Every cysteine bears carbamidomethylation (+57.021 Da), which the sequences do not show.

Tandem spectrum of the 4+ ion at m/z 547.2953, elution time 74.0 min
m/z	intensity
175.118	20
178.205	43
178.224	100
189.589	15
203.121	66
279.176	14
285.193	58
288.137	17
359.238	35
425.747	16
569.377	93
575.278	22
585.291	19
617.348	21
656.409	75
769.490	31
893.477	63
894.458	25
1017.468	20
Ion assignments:
y1 175.118
a2 203.121
y5^2 285.193
b3 288.137
y3 359.238
y5 569.377
y6 656.409
y7 769.490
y14^2 893.477
Proposed peptide: VMGLSNYHCK[GG]LLSPILAR
Conf.: 0.90
Modified residues: a diglycine remnant of ubiquitin on K10
Elemental formula: C96H160N28O26S2
Error: +1.0 ppm
Intensity explained: 61%
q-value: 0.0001
Protein: Deubiquitinating protein VCPIP1 (VCPIP1, Q96JH7)
Protein's organism: Homo sapiens
Observed mass: 2185.152 Da
Residues the ladder does not order: V1-G3, S5-L11, P14-I15, L16-A17

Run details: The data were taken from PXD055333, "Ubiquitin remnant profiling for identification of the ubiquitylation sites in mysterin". Species of origin: Homo sapiens. Sample details: strain: HEK293T; material: cells; genotype: mysterin RING finger mutant (H4014N) overexpression; extract: K-ε-GG ubiquitin remnant peptide enrichment. Digest: trypsin. Acquired on Orbitrap Fusion Lumos with HCD.